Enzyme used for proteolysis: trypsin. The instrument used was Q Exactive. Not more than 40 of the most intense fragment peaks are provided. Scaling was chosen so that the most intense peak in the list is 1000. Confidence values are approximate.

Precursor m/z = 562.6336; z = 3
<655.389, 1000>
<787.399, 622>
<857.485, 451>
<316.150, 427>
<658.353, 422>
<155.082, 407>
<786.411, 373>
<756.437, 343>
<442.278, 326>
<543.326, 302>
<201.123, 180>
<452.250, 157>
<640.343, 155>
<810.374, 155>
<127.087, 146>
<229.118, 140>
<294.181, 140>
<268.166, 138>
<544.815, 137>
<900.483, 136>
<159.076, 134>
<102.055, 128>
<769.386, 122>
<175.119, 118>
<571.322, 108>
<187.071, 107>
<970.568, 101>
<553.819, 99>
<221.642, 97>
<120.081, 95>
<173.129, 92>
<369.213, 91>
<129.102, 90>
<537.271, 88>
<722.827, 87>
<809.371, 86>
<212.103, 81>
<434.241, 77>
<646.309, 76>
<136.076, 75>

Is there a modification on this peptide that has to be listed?
Modified: yes (deamidation on N3).

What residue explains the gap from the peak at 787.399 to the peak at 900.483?
A gap of 113.084 fits leucine or isoleucine (L/I), residue mass 113.084.

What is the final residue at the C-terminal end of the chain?
It is arginine (R).

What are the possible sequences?
RLN(deam)SVSELQDTPAVR
Certainty: good
Lower-ranked matches: RLNSVSELQ(deam)DTPAVR (speculative)
Positional isomers that this scan does not fully resolve.

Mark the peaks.
imm. E 102.055, b2-NH3++ 127.087, y1 175.119, y4++ 221.642, internal-PAV 268.166, internal-LN(deam)S 316.150, internal-TPAV 369.213, y4 442.278, y5 543.326, b5 571.322, b6-H2O 640.343, b6 658.353, b7-H2O 769.386, y7 786.411, b7 787.399, b8 900.483

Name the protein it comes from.
Large ribosomal subunit protein uL30 (rpmD, Q2SU45, Burkholderia thailandensis), residues 32 to 46.

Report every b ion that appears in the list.
b5, b6, b7 and b8.

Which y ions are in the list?
y1, y4, y5 and y7.

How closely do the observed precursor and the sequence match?
m/z calculated: 562.6321. Resulting error: +2.7 ppm.